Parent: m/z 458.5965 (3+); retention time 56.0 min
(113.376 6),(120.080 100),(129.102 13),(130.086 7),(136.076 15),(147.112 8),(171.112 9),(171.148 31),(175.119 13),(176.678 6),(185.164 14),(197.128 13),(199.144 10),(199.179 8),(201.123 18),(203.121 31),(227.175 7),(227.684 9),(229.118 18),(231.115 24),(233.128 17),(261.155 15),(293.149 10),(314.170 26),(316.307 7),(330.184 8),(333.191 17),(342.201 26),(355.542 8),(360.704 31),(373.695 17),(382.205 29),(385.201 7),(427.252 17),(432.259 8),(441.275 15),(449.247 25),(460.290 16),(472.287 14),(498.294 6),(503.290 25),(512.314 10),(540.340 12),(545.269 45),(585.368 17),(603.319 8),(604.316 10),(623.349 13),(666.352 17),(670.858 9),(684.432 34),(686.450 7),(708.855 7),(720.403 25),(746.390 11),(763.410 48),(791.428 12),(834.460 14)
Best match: VVDLLAPYAK(+43.01)GGK (prob. 90%)
Calculated mass: 1372.7715 Da
Precursor mass error: -2.7 ppm
Explained intensity: 35%
Bond coverage: 10 of 12
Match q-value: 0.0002
Protein match: ATP synthase F(1) complex subunit beta, mitochondrial (ATP5F1B, P06576)
Measured neutral mass: 1372.768 Da
Residues the ladder does not order: none
Annotated peaks: 147.112 [y1] | 261.155 [y3] | 432.259 [y4] | 503.290 [y5] | 666.352 [y6] | 763.410 [y7] | 382.205 [y7++] | 834.460 [y8] | 199.144 [b2] | 314.170 [b3] | 427.252 [b4] | 540.340 [b5] | 129.102 [y1-H2O] | 130.086 [y1-NH3] | 746.390 [y7-NH3] | 373.695 [y7-NH3++] | 171.148 [a2] | 342.201 [DLL internal] | 136.076 [Imm-Y]

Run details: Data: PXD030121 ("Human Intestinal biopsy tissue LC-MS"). Sample from Homo sapiens. Sample details: material: colon biopsy tissue; clinical group: severe ulcerative colitis; treatment: none (no infliximab history). Proteins were subjected to digestion with trypsin. Spectra from Orbitrap Exploris 480, fragmentation method HCD.